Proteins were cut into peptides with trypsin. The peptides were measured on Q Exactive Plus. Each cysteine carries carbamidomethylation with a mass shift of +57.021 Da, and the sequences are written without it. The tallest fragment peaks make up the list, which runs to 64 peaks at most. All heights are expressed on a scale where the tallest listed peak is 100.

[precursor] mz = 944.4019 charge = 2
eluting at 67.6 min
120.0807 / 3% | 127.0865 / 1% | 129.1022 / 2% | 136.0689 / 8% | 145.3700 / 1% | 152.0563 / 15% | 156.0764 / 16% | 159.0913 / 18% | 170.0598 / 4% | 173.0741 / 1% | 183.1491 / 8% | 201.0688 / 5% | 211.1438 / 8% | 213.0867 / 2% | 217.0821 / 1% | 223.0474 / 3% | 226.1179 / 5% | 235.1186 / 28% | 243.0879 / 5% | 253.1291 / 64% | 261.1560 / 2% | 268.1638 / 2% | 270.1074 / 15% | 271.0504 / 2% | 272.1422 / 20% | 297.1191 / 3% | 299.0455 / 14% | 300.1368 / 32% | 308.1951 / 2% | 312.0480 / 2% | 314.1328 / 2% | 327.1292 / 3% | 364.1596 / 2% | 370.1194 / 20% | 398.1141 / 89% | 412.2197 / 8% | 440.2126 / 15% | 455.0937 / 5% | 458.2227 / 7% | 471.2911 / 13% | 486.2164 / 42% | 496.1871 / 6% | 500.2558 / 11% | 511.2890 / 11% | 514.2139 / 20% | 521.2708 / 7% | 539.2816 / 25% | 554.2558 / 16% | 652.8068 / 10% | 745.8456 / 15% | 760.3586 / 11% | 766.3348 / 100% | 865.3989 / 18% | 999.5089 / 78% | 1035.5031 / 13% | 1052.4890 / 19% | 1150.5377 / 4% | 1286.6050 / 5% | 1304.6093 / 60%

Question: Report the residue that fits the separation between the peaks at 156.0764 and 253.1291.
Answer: Between the peaks lies a gap of 97.0527, matching proline (P), for which the residue mass is 97.0528.

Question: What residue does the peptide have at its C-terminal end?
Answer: Histidine [H].

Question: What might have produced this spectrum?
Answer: S(ph)MVWPGDGLVPDTAEPH - confident

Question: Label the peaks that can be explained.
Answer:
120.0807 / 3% [unknown] | 127.0865 / 1% [unknown] | 129.1022 / 2% [unknown] | 136.0689 / 8% [unknown] | 145.3700 / 1% [unknown] | 152.0563 / 15% [unknown] | 156.0764 / 16% [y1] | 159.0913 / 18% [imm. W] | 170.0598 / 4% [unknown] | 173.0741 / 1% [unknown] | 183.1491 / 8% [unknown] | 201.0688 / 5% [b2-H3PO4] | 211.1438 / 8% [unknown] | 213.0867 / 2% [internal-PD] | 217.0821 / 1% [internal-DT] | 223.0474 / 3% [unknown] | 226.1179 / 5% [unknown] | 235.1186 / 28% [y2-H2O] | 243.0879 / 5% [unknown] | 253.1291 / 64% [y2] | 261.1560 / 2% [unknown] | 268.1638 / 2% [unknown] | 270.1074 / 15% [internal-PGD] | 271.0504 / 2% [a2] | 272.1422 / 20% [unknown] | 297.1191 / 3% [unknown] | 299.0455 / 14% [b2] | 300.1368 / 32% [b3-H3PO4] | 308.1951 / 2% [unknown] | 312.0480 / 2% [unknown] | 314.1328 / 2% [internal-PDT] | 327.1292 / 3% [internal-PGDG] | 364.1596 / 2% [y3-H2O] | 370.1194 / 20% [a3] | 398.1141 / 89% [b3] | 412.2197 / 8% [unknown] | 440.2126 / 15% [internal-PGDGL] | 455.0937 / 5% [unknown] | 458.2227 / 7% [unknown] | 471.2911 / 13% [unknown] | 486.2164 / 42% [b4-H3PO4] | 496.1871 / 6% [unknown] | 500.2558 / 11% [unknown] | 511.2890 / 11% [unknown] | 514.2139 / 20% [internal-PDTAE] | 521.2708 / 7% [unknown] | 539.2816 / 25% [internal-PGDGLV] | 554.2558 / 16% [y5] | 652.8068 / 10% [y13++] | 745.8456 / 15% [y14++] | 760.3586 / 11% [unknown] | 766.3348 / 100% [y7] | 865.3989 / 18% [y8] | 999.5089 / 78% [unknown] | 1035.5031 / 13% [y10] | 1052.4890 / 19% [unknown] | 1150.5377 / 4% [y11] | 1286.6050 / 5% [y13-H2O] | 1304.6093 / 60% [y13]

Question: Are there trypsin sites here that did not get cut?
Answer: It has none.

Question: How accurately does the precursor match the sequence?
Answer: The calculated value is m/z 944.4028, and the resulting error is -0.9 ppm.

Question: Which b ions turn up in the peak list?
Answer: b2 and b3.

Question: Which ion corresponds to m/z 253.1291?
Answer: m/z: 253.1291 | Ion: y2 | Description: the last 2 residues (PH), charge 1+